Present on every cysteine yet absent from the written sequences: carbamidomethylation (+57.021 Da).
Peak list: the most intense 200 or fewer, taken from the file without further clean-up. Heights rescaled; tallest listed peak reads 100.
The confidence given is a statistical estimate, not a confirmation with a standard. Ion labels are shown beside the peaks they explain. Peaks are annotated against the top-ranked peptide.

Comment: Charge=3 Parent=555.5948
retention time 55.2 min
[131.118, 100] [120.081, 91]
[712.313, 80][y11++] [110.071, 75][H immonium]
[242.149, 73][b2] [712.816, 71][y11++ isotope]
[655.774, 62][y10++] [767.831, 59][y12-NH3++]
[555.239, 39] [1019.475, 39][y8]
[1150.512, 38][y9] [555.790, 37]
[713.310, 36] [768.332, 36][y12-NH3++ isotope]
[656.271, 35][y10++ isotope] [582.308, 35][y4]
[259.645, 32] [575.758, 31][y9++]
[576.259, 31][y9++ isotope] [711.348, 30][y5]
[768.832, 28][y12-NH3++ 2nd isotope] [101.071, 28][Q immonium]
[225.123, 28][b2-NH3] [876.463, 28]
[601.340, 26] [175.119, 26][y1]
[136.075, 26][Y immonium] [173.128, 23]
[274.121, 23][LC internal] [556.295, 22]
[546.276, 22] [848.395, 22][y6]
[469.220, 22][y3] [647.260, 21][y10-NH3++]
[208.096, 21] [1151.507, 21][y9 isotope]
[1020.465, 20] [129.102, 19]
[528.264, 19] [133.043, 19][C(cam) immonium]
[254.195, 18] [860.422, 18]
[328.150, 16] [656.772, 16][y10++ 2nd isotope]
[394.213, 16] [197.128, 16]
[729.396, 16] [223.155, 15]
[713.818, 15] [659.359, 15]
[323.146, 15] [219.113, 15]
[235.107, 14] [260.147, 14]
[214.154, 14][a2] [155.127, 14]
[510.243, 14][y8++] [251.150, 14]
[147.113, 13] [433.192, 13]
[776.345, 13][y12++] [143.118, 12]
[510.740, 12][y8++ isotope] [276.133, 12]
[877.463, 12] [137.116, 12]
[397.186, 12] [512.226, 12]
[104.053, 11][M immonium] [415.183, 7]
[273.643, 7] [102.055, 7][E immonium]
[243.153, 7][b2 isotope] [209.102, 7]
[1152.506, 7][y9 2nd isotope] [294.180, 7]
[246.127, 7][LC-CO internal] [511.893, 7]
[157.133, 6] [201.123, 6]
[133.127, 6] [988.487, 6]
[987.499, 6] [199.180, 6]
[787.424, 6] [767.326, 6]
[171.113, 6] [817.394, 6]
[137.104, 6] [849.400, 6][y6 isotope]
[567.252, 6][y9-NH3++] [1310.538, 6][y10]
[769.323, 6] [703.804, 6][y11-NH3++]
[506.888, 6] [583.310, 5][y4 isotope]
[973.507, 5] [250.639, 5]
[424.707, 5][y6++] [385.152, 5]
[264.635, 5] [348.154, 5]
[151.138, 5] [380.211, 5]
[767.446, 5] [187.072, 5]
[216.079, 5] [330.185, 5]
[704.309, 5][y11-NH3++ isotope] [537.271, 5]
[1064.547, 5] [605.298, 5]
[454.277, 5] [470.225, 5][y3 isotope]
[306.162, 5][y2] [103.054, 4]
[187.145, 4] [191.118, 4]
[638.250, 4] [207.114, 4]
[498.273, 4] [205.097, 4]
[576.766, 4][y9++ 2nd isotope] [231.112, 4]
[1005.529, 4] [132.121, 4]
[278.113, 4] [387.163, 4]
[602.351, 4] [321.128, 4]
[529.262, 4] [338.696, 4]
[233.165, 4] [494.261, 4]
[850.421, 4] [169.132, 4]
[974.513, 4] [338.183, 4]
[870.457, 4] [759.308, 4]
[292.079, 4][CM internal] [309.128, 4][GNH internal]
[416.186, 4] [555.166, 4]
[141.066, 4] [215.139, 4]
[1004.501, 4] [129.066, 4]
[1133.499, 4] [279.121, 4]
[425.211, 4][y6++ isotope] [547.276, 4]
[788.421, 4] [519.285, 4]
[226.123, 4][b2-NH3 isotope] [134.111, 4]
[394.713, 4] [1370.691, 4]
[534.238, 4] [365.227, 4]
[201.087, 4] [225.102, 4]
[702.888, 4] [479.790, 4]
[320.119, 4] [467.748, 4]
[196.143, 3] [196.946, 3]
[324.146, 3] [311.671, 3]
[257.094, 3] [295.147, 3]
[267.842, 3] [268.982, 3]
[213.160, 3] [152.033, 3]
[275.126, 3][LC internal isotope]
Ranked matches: {"LQLCMGNHELYMR": "99%"}
Molecular formula: C70H113N21O20S3
Precursor mass error: -0.4 ppm
Cleavages seen: 11 of 12
Protein match: Ezrin (EZR, P15311)
Species: Homo sapiens
Measured neutral mass: 1663.763 Da

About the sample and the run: Species: Homo sapiens. Fragmentation by HCD.